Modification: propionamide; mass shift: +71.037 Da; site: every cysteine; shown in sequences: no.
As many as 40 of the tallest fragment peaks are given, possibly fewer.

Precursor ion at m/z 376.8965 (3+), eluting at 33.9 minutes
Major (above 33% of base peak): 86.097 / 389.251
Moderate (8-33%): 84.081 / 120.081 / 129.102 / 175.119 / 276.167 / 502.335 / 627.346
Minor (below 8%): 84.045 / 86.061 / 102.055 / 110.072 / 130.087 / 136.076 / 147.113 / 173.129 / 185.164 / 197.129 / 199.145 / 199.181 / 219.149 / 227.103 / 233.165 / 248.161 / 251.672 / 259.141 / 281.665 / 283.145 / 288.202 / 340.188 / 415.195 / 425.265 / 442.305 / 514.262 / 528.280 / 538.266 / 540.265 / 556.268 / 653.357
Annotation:
ion	m/z
y1	175.119
y2	276.167
y3	389.251
y4	502.335
y4 2+	251.672
b5	627.346
y2-NH3	259.141
a2	199.181
internal-LEDR	514.262
E-H2O immonium	84.045
L/I immonium	86.097
E immonium	102.055
Putative IDs:
#1 LLEDRLLTR, 75%
#2 LLERDLLTR, 5%
Two adjacent residues could be the other way round.
Precursor neutral mass: 1127.668 Da

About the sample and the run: Taxonomy: Bos taurus. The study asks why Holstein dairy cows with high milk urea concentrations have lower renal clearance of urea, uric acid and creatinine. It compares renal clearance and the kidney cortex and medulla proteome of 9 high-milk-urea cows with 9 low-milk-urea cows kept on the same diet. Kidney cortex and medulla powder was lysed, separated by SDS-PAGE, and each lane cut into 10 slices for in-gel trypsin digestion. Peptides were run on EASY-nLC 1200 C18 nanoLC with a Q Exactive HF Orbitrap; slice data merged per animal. The sample: strain: German Holstein; material: kidney cortex and medulla; medium: total mixed ration, 15% crude protein. Protease for the digest: trypsin. Spectra from Q Exactive HF.